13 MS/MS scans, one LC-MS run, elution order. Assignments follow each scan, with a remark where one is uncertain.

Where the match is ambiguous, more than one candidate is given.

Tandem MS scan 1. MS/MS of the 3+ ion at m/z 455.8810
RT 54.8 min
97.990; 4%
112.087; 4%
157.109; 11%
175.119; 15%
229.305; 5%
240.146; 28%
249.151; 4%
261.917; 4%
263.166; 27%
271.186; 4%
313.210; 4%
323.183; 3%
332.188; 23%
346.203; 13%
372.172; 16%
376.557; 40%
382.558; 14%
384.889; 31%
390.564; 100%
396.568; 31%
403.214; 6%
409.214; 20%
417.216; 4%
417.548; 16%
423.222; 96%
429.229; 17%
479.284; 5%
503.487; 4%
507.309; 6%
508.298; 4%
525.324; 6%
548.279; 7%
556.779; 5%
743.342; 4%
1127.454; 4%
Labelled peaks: 112.09 is R-NH3 immonium, 157.11 is b(2)++, 175.12 is y(1), 240.15 is b(4)-H3PO4++, 263.17 is y(4)++, 313.21 is b(2), 346.20 is y(6)-H3PO4++, 372.17 is b(6)-H3PO4++, 423.22 is precursor-H3PO4+++, 479.28 is b(4)-H3PO4, 508.30 is y(4)-NH3, 525.32 is y(4)
Assignment: RRPS(+79.97)PS(+79.97)PPRR, 80%; else other, 20%

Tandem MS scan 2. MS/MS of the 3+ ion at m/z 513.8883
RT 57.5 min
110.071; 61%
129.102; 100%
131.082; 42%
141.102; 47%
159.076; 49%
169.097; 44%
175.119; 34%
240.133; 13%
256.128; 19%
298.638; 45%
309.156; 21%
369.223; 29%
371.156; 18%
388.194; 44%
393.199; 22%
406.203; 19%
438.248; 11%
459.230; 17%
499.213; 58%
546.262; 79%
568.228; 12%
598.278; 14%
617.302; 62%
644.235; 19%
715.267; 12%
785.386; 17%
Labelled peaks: 131.08 is a(2), 141.10 is AP-CO internal, 159.08 is b(2), 169.10 is AP internal, 175.12 is y(1), 240.13 is APA internal, 256.13 is b(3), 309.16 is b(4)-H2O, 371.16 is PASD internal, 388.19 is y(4)-H3PO4, 393.20 is y(9)-H3PO4++, 459.23 is y(5)-H3PO4, 499.21 is PASDGA internal, 546.26 is y(6)-H3PO4, 568.23 is b(7)-H2O, 617.30 is y(7)-H3PO4, 644.24 is y(6), 715.27 is y(7), 785.39 is y(9)-H3PO4
Assignment: SAPASDGAPAASAGS(+79.97)SR, 50%; else SAPASDGAPAASAGSS(+79.97)R, 40%; else SAPASDGAPAAS(+79.97)AGSSR, 10%
The fragments leave the site open.

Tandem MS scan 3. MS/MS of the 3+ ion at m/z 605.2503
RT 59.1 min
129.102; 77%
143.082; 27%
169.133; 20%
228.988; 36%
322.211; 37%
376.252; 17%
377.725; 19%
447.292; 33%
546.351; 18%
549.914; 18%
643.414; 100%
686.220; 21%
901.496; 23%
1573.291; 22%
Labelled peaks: 129.10 is y(1)-H2O, 143.08 is b(2), 322.21 is y(6)++, 376.25 is y(3), 377.73 is y(7)-H2O++, 447.29 is y(4), 643.41 is y(6), 686.22 is b(7)-H3PO4, 901.50 is y(8)
Assignment: AAS(+79.97)DDDEEEEPVATKK, 90%
PTMs: phosphorylation on S3; Calculated mass: 1812.7302 Da; Explained intensity: 76%

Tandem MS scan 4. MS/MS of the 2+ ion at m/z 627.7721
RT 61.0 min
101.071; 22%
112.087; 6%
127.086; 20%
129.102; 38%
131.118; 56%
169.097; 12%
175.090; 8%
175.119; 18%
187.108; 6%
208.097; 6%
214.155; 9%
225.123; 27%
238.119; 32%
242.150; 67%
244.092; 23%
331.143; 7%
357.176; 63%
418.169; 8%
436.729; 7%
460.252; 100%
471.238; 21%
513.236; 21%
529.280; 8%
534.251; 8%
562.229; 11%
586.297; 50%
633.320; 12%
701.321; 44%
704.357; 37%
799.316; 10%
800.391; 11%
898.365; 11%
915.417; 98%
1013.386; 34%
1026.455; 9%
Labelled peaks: 101.07 is Q immonium, 112.09 is R-NH3 immonium, 175.12 is y(1), 214.16 is a(2), 225.12 is b(2)-NH3, 242.15 is b(2), 244.09 is QD internal, 357.18 is b(3), 460.25 is y(4), 562.23 is y(10)-H2O++, 586.30 is y(6)-H3PO4, 701.32 is y(7)-H3PO4, 800.39 is y(8)-H3PO4, 898.37 is y(8), 915.42 is y(9)-H3PO4, 1013.39 is y(9)
Assignment: IQDVDGS(+79.97)PSTR, 99%
PTMs: phosphorylation on S7; Calculated mass: 1253.5289 Da; Explained intensity: 65%

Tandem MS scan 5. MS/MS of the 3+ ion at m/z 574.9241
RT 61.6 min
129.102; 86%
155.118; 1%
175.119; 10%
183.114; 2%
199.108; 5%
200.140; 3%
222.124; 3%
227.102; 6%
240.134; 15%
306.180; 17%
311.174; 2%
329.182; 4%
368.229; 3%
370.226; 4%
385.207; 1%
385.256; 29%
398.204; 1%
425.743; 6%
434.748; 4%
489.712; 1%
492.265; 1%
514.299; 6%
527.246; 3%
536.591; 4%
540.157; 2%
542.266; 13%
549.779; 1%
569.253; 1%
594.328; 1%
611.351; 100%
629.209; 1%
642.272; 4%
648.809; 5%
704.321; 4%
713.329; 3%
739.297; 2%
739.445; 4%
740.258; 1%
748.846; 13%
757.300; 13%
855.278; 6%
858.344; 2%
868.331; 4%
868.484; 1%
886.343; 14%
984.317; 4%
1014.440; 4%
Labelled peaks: 175.12 is y(1), 183.11 is b(2)-NH3, 199.11 is PE-CO internal, 200.14 is b(2), 227.10 is PE internal, 306.18 is y(5)++, 311.17 is b(3)-H2O, 329.18 is b(3), 368.23 is y(3)-NH3, 370.23 is y(6)++, 385.26 is y(3), 398.20 is b(4)-H3PO4, 425.74 is y(7)-H2O++, 434.75 is y(7)++, 492.27 is y(8)++, 514.30 is y(4), 527.25 is b(5)-H3PO4, 542.27 is precursor-H3PO4+++, 549.78 is y(9)++, 569.25 is precursor-NH3+++, 594.33 is y(5)-NH3, 611.35 is y(5), 642.27 is b(6)-H3PO4, 648.81 is y(11)-H3PO4++, 713.33 is y(12)-H3PO4++, 739.45 is y(6), 748.85 is y(13)-H3PO4++, 757.30 is b(7)-H3PO4, 855.28 is b(7), 868.48 is y(7), 886.34 is b(8)-H3PO4, 984.32 is b(8), 1014.44 is b(9)-H3PO4
Assignment: KAES(+79.97)EDDEKPEPLR, 99%
PTMs: phosphorylation on S4; Calculated mass: 1721.7509 Da; Explained intensity: 69%

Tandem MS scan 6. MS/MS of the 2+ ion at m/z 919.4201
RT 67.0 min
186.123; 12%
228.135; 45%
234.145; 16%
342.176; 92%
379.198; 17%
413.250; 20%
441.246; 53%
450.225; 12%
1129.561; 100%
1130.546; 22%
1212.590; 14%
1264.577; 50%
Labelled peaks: 228.14 is b(2), 234.15 is y(2), 342.18 is b(3), 413.25 is a(4), 441.25 is b(4), 450.23 is y(4), 1129.56 is y(11), 1212.59 is y(12)-H3PO4
Assignment: LNNVST(+79.97)PSGSLHTSESK, 80%; else other, 20%

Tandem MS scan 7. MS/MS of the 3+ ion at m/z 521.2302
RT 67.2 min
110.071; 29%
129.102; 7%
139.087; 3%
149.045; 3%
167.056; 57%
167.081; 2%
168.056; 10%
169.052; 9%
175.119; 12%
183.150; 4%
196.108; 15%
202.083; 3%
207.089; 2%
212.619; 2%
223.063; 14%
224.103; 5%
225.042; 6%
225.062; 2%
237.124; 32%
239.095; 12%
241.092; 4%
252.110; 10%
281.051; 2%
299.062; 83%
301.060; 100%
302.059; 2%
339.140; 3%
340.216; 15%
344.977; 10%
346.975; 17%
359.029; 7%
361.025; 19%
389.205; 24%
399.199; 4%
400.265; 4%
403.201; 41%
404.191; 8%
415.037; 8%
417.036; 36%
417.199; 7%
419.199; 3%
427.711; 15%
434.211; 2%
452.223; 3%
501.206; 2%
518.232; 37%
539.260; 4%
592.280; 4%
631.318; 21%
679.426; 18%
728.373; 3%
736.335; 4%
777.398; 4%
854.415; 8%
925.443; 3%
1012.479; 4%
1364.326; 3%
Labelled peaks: 110.07 is H immonium, 175.12 is y(1), 252.11 is b(2), 339.14 is b(3), 399.20 is y(7)-H3PO4++, 404.19 is y(3), 417.20 is b(9)-H3PO4++, 427.71 is y(8)-H3PO4++, 434.21 is b(4)-H2O, 452.22 is b(4), 501.21 is y(4)-NH3, 518.23 is y(4), 539.26 is b(5), 592.28 is b(6)-H2O, 631.32 is y(5), 728.37 is y(6), 736.34 is b(8)-H3PO4, 854.42 is y(8)-H3PO4, 925.44 is y(9)-H3PO4, 1012.48 is y(10)-H3PO4
Assignment: HNSISAGS(+79.97)PLNNDR, 99%
PTMs: phosphorylation on S8; Calculated mass: 1560.6682 Da; Explained intensity: 24%

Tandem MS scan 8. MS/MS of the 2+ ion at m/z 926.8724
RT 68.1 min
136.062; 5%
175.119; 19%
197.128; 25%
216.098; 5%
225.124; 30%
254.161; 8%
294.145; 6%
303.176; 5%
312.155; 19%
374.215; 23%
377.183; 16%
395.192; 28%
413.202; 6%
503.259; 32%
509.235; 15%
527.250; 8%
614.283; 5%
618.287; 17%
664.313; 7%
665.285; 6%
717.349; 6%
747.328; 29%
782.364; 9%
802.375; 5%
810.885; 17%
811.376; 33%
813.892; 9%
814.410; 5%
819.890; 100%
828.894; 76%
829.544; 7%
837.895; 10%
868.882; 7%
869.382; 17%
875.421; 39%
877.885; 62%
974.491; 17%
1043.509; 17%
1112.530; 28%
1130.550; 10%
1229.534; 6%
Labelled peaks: 175.12 is y(1), 216.10 is TN internal, 225.12 is b(2)-H2O, 303.18 is y(2), 312.16 is b(3)-H3PO4, 374.22 is y(3), 413.20 is b(4)-H3PO4, 503.26 is y(4), 527.25 is b(5)-H3PO4, 614.28 is b(6)-H3PO4, 618.29 is y(5), 747.33 is y(6), 875.42 is y(7), 877.89 is precursor-H3PO4++, 974.49 is y(8), 1043.51 is y(9)-H3PO4, 1130.55 is y(10)-H3PO4
Assignment: (+42.01)-SLS(+79.97)TNSS(+79.97)VKEDEAQR, 50%; else (+42.01)-S(+79.97)LSTNSS(+79.97)VKEDEAQR, 35%; else (+42.01)-SLST(+79.97)NSS(+79.97)VKEDEAQR, 15%
The fragments leave the site open.

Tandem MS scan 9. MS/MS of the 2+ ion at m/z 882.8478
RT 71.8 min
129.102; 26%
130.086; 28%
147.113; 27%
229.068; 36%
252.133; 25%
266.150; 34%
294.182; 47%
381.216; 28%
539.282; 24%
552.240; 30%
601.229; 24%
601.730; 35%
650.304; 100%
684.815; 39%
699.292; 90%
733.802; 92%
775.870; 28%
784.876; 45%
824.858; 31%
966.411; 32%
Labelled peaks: 129.10 is y(1)-H2O, 130.09 is y(1)-NH3, 147.11 is y(1), 294.18 is y(2), 381.22 is y(3), 539.28 is y(5), 552.24 is y(11)-H3PO4++, 601.23 is y(11)++, 601.73 is y(11)++ iso1, 650.30 is y(13)-H3PO4++, 699.29 is y(13)++, 733.80 is y(14)-H3PO4++, 966.41 is y(10)-H3PO4
Assignment: ISS(+79.97)PVHS(+79.97)DAGDASSFK, 95%
PTMs: phosphorylation on S3 and phosphorylation on S7; Calculated mass: 1763.6805 Da; Explained intensity: 71%

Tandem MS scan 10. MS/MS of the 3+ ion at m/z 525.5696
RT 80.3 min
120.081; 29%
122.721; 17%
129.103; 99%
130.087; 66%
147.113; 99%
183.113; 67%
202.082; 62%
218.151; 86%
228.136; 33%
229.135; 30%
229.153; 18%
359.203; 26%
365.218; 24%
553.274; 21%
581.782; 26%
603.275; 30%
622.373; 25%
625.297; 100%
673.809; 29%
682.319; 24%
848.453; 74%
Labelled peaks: 120.08 is F immonium, 129.10 is y(1)-H2O, 130.09 is y(1)-NH3, 147.11 is y(1), 183.11 is y(3)++, 202.08 is NS internal, 218.15 is y(2), 228.14 is b(2), 365.22 is y(3), 553.27 is y(10)-H3PO4++, 581.78 is y(11)-H3PO4++, 625.30 is y(12)-H3PO4++, 682.32 is y(13)-H3PO4++, 848.45 is y(7)
Assignment: INSGGMS(+79.97)PEKEFAK, 98%
PTMs: phosphorylation on S7; Calculated mass: 1573.6848 Da; Explained intensity: 82%

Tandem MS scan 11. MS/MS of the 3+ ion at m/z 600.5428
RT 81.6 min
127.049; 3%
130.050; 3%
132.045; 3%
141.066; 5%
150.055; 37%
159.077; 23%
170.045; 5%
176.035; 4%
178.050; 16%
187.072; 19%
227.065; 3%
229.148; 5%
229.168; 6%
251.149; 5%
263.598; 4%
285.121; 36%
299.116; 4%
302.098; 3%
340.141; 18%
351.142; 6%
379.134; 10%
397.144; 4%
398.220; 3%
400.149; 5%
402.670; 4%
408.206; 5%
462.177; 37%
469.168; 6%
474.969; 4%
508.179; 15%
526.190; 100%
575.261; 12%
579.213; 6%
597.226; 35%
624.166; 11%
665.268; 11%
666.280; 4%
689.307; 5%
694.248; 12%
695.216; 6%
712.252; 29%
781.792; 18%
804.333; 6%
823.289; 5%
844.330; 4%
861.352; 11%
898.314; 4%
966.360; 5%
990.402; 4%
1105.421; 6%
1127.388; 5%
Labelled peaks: none made
Assignment: unassigned

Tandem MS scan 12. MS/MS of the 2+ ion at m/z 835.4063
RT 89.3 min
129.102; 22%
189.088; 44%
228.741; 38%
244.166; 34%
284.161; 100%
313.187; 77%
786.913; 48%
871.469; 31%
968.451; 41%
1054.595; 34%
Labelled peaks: 129.10 is y(1)-H2O, 189.09 is b(2), 244.17 is y(2), 284.16 is b(3)-H2O, 313.19 is y(3)-H3PO4, 968.45 is y(8), 1054.60 is y(10)-H3PO4
Assignment: STLSEALNVDTKS(+79.97)PK, 85%; else other, 15%
PTMs: phosphorylation on S13; Calculated mass: 1668.7971 Da; Explained intensity: 75%

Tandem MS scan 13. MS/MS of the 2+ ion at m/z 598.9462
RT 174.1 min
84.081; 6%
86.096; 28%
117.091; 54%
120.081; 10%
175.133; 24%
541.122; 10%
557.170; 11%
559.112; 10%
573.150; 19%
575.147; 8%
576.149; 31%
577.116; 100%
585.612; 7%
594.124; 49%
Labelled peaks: none made
Assignment: unassigned

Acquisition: The biological material was derived from Caenorhabditis elegans. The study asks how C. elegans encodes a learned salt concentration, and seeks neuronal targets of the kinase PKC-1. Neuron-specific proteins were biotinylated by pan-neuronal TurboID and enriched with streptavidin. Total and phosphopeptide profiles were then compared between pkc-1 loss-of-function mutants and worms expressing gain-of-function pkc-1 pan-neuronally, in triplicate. Experimental condition: material: whole animals, neuronal proteins labelled by TurboID; genotype: pkc-1(nj3) loss of function; pan-neuronal TurboID; time: young adult; extract: streptavidin-enriched proteins, phosphopeptides. Cleaved with trypsin. The instrument was Q Exactive HF, and the fragmentation method was HCD.